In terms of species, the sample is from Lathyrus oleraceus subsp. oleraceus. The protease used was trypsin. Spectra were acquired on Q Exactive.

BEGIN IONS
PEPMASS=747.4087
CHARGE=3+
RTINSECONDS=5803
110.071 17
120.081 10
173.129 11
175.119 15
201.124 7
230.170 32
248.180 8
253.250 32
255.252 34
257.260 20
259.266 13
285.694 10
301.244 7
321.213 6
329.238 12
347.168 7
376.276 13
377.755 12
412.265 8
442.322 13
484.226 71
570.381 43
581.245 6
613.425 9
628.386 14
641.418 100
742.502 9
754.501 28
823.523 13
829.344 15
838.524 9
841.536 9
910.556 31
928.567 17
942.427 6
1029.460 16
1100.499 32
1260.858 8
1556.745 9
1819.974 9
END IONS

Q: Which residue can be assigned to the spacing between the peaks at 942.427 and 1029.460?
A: The gap equals 87.033 and corresponds to serine (S), which has a residue mass of 87.032.

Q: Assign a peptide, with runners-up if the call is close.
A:
1. [+229.1629]-VLQALSSLVASLTEDHGDR	secure, 99%

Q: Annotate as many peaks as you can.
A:
110.071 imm H
173.129 internal LS-CO
175.119 y1
201.124 internal LS
230.170 tag ion
301.244 a1
329.238 b1
347.168 y3
442.322 b2
484.226 y4
570.381 b3
581.245 y5-H2O
613.425 a4
641.418 b4
754.501 b5
823.523 b6-H2O
829.344 y7
841.536 b6
910.556 b7-H2O
928.567 b7
942.427 y8
1029.460 y9
1100.499 y10

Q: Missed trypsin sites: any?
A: Count: 0.

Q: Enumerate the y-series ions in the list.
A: y1, y3, y4, y7, y8, y9 and y10.

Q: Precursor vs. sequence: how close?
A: The calculated m/z equals 747.4076; accordingly, the error equals +1.4 ppm.